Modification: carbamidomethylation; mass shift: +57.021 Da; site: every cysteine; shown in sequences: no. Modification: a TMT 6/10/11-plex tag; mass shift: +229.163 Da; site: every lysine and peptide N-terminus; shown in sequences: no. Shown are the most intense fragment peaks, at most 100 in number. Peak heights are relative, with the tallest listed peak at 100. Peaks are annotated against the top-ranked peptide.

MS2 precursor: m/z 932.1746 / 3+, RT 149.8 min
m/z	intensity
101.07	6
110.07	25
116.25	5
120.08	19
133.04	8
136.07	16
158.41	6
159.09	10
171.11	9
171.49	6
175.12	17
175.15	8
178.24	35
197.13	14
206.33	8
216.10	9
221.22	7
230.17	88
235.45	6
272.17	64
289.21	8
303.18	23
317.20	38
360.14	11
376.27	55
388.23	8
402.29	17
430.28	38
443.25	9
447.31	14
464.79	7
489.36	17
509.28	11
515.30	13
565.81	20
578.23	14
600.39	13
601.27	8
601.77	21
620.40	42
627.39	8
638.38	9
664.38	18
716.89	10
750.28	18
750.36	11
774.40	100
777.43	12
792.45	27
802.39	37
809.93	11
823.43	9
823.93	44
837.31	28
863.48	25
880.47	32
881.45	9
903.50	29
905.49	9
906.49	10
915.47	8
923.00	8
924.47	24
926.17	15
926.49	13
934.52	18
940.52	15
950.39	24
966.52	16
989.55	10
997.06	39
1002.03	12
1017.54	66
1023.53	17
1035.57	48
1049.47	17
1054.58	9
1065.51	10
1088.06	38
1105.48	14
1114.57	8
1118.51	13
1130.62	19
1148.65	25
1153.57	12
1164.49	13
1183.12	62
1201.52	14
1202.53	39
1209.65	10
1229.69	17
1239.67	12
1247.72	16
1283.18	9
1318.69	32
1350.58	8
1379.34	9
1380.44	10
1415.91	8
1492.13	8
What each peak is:
376.27,y1 +K
489.36,y2 +L
620.40,y3 +M
792.45,y5 +GD
863.48,y6 +A
934.52,y7 +A
1035.57,y8 +T
1148.65,y9 +I
1247.72,y10 +V
940.52,y13++ +CKD
997.06,y14++ +I
1054.58,y15++ +D
1183.12,y17++ +PC
1239.67,y18++ +L
317.20,b1 +S
430.28,b2 +L
802.39,b5 +PCD
915.47,b6 +I
716.89,b8++ +CK
774.40,b9++ +D
823.93,b10++ +V
880.47,b11++ +I
966.52,b13++ +TA
1002.03,b14++ +A
1088.06,b16++ +GD
1153.57,b17++ +M
289.21,a1
402.29,a2
926.17,precursor-H2O+++
926.49,precursor-NH3+++
133.04,imm C(cam)
230.17,intact tag
Assignment: SLPCDICKDVITAAGDMLK
Confidence in the match: 99%
Mods: only the fixed ones
Precursor mass error: -1.0 ppm
Matched intensity: 48%
Backbone bonds with an ion: 15 of 18
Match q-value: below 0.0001
Protein's organism: Felis catus
Observed mass: 2793.502 Da

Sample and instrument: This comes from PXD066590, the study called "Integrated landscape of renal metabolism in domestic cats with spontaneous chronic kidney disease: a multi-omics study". The sample was taken from Felis catus. The proteins were cleaved with trypsin. Instrument used: Orbitrap Fusion Lumos.